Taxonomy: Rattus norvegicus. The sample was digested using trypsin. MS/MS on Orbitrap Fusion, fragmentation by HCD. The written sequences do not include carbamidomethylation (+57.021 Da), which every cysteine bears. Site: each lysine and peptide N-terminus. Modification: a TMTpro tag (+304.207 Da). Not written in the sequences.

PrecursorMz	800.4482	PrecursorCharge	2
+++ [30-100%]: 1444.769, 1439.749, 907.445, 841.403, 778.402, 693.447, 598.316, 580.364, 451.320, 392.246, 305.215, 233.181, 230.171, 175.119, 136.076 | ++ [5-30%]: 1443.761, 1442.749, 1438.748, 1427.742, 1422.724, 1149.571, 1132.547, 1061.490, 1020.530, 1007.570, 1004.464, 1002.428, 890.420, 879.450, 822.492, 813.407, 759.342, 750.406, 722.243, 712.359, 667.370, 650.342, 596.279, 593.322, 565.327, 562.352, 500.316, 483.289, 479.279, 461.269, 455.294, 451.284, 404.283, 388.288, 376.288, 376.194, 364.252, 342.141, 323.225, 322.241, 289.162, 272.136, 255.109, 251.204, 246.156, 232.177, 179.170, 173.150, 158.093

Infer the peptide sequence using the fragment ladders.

For precursor m/z 800.4482 and charge 2+: neutral mass 1598.882 Da.

y-ion ladder, read starting at the C-terminus, from H2O plus a proton (19.018):
y1 451.320: +432.302 = K(+304.21)
y2 580.364: +129.044 = E
y3 693.447: +113.083 = L/I
y4 822.492: +129.045 = E
y6 1007.570: +185.078 = a gap consistent with A + N, or G + Q
Intact peptide (MH+) less the final y ion: 592.32 = residues left unassigned

Start at 1.007 (a proton) and follow the b series from the N-terminus:
b1 392.246: +391.239 = S with the terminal +304.21
b2 479.279: +87.033 = S
b3 593.322: +114.043 = N
b4 650.342: +57.020 = G
b5 778.402: +128.060 = Q
b6 907.445: +129.043 = E
b7 1020.530: +113.085 = L/I
b8 1149.571: +129.041 = E
Going from the last b ion to the whole peptide (MH+ minus water): 432.31 = K(+304.21)

matched_peptide = SSNGQELEK; calculated_mass = 1598.876 Da. The ladders do not distinguish L from I.

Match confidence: 0.99
Peak annotations: {"451.320": "y1", "580.364": "y2", "693.447": "y3", "822.492": "y4", "1007.570": "y6", "392.246": "b1", "479.279": "b2", "593.322": "b3", "650.342": "b4", "778.402": "b5", "907.445": "b6", "1020.530": "b7", "1149.571": "b8", "562.352": "y2-H2O", "461.269": "b2-H2O", "890.420": "b6-NH3", "1132.547": "b8-NH3", "364.252": "a1", "451.284": "a2", "565.327": "a3", "750.406": "a5", "879.450": "a6", "305.215": "cleaved tag"}